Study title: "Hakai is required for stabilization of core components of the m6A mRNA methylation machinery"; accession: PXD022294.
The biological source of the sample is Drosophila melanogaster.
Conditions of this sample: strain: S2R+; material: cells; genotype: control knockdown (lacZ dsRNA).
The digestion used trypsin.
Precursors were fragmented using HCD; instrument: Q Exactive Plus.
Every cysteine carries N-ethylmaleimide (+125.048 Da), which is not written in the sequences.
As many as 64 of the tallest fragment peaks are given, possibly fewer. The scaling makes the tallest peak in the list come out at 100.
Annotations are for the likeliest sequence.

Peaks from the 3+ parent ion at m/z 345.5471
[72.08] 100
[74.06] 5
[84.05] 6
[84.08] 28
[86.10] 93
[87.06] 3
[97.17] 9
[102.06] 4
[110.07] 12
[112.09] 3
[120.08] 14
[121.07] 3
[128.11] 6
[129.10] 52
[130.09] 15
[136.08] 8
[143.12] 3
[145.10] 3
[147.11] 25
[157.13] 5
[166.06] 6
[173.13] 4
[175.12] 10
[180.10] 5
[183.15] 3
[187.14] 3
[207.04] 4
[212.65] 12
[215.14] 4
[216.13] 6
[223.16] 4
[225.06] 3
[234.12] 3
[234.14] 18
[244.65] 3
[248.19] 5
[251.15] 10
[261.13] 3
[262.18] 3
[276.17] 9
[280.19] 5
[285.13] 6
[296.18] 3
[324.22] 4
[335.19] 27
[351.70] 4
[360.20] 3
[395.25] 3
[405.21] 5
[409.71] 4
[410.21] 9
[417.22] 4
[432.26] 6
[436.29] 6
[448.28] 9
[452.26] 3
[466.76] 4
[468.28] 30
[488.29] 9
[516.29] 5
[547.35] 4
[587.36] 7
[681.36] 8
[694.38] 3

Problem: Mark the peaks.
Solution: [(147.11, "y(1)"), (74.06, "y(1)^2+"), (234.14, "y(2)"), (335.19, "y(3)"), (448.28, "y(4)"), (547.35, "y(5)"), (694.38, "y(6)"), (468.28, "y(8)^2+"), (488.29, "b(4)"), (244.65, "b(4)^2+"), (587.36, "b(5)"), (129.10, "y(1)-H2O"), (130.09, "y(1)-NH3"), (216.13, "y(2)-H2O"), (436.29, "y(8)-CH4SO^2+"), (324.22, "parent-CH4SO^3+"), (187.14, "int(IT-CO)"), (215.14, "int(IT)"), (261.13, "int(IM(ox))"), (360.20, "int(IM(ox)V)"), (72.08, "immonium V"), (84.08, "immonium K-NH3"), (86.10, "immonium L/I")]

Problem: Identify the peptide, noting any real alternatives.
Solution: {"VKIM(ox)VITSK": "99%"}

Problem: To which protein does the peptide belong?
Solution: Protein 4.1 homolog (cora, Q9V8R9), residues 782 to 790.

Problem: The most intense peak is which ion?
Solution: The m/z 72.08 peak is immonium V, meaning the immonium ion of valine.